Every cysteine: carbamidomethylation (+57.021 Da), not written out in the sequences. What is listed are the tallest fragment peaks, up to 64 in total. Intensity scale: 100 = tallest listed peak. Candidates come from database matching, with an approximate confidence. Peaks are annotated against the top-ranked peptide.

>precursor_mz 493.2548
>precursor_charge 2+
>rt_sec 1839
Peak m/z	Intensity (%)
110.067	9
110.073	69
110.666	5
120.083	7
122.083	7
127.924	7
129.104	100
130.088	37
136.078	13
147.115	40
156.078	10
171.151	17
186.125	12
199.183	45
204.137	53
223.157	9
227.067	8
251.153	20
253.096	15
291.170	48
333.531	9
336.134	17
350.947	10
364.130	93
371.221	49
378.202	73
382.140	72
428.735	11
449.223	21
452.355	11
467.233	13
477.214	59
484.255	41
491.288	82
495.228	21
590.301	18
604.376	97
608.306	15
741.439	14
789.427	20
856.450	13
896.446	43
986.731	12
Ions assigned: 147.115 -> y1 +K | 204.137 -> y2 +G | 291.170 -> y3 +S | 378.202 -> y4 +S | 491.288 -> y5 +L | 604.376 -> y6 +L | 741.439 -> y7 +H | 371.221 -> y7^2 | 428.735 -> y8^2 +D | 382.140 -> b3 +EDH | 495.228 -> b4 +L | 608.306 -> b5 +L | 129.104 -> y1-H2O | 130.088 -> y1-NH3 | 186.125 -> y2-H2O | 227.067 -> b2-H2O | 364.130 -> b3-H2O | 477.214 -> b4-H2O | 590.301 -> b5-H2O | 467.233 -> a4 | 484.255 -> p-H2O^2 | 223.157 -> HL-CO internal | 251.153 -> HL internal | 253.096 -> DH internal | 110.073 -> imm H
Proposed sequence: EDHLLSSGK [0.99]
Modified residues: none; Elemental formula: C41H68N12O16; Calculated monoisotopic mass: 984.4876 Da; Mass error: +7.5 ppm; Source protein: Tumor necrosis factor receptor superfamily member 10B (TNFRSF10B, O14763); Organism: Homo sapiens; Measured neutral mass: 984.495 Da

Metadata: The analysed material came from Homo sapiens. Fragmentation type: HCD.